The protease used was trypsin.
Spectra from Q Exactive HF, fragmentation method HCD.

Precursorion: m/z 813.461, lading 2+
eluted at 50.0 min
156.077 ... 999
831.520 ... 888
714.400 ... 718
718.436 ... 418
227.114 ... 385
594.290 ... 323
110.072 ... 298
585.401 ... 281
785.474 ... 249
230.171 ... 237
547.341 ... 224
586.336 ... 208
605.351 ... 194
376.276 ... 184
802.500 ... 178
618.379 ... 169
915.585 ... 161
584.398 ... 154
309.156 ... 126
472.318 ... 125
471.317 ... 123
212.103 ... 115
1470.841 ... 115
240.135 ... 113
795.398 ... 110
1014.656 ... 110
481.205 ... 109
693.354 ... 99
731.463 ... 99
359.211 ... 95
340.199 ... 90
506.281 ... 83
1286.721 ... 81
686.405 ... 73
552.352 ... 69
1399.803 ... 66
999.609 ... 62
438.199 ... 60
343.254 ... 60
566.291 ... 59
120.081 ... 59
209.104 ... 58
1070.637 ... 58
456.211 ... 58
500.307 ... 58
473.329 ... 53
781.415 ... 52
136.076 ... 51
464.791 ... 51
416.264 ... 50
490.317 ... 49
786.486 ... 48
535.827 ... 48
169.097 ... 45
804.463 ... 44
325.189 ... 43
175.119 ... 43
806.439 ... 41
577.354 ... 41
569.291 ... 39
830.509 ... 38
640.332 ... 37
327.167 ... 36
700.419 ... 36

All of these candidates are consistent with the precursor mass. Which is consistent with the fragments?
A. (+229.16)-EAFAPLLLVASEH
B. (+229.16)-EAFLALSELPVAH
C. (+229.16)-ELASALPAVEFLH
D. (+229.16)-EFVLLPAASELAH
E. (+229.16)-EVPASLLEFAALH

D
Totals of matched b and y ions: 3 for A, 5 for B, 3 for C, 14 for D and 5 for E.

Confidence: high
Ions assigned: y1 = 156.08, b5 = 831.52, b4 = 718.44, y2 = 227.11, immonium H = 110.07, whole tag = 230.17, b3 = 605.35, b12 = 1470.84, internal-PAA = 240.14, y8 = 795.40, b1 = 359.21, y3 = 340.20, b2 = 506.28, b10 = 1286.72, b11 = 1399.80, b7 = 999.61, immonium F = 120.08, y2-H2O = 209.10, b8 = 1070.64, internal-PAASE = 456.21, internal-PA = 169.10, a3 = 577.35, internal-PAASEL = 569.29, internal-PAAS = 327.17, b4-H2O = 700.42